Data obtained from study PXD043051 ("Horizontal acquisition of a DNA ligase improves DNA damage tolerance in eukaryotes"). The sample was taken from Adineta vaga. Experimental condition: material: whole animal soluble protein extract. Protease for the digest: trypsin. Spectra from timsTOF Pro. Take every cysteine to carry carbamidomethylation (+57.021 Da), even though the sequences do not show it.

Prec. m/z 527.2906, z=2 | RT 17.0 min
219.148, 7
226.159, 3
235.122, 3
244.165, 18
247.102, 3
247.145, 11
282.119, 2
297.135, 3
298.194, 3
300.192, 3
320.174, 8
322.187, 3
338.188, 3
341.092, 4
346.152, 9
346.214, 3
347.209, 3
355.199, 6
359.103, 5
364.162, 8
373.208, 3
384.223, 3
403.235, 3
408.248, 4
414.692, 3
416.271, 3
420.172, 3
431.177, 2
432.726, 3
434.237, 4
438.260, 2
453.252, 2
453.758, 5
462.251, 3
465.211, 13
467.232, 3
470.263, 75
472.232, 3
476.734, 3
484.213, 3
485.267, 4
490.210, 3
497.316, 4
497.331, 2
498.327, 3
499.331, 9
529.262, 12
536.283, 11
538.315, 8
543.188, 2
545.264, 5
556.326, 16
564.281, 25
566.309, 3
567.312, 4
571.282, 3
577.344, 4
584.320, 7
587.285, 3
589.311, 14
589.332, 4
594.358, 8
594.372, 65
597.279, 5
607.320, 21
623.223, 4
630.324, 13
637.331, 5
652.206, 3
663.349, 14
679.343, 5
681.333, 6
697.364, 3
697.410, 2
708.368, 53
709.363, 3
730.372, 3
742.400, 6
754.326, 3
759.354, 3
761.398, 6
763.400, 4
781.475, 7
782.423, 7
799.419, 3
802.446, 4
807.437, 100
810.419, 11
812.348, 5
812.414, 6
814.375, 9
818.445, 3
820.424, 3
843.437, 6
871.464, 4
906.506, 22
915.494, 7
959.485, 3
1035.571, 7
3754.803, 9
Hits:
* FVVTHPEPK (prob. 99%)
PTMs: none | Theoretical neutral mass: 1052.5655 Da | Error: +1.1 ppm | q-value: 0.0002 | Observed mass: 1052.567 Da | Residues the ladder does not order: P8-K9
Annotation: y2 244.165; y3 373.208; y4 470.263; y5 607.320; y6 708.368; y7 807.437; y8 906.506; y8^2 453.758; b2 247.145; b3 346.214; b5 584.320; b7 810.419; y3-18 355.199; y5-18 589.311; b5-18 566.309; a2 219.148; a5 556.326; a7 782.423; int(VVT) 300.192; int(HPE-18) 346.152; int(HPE) 364.162; int(THPE) 465.211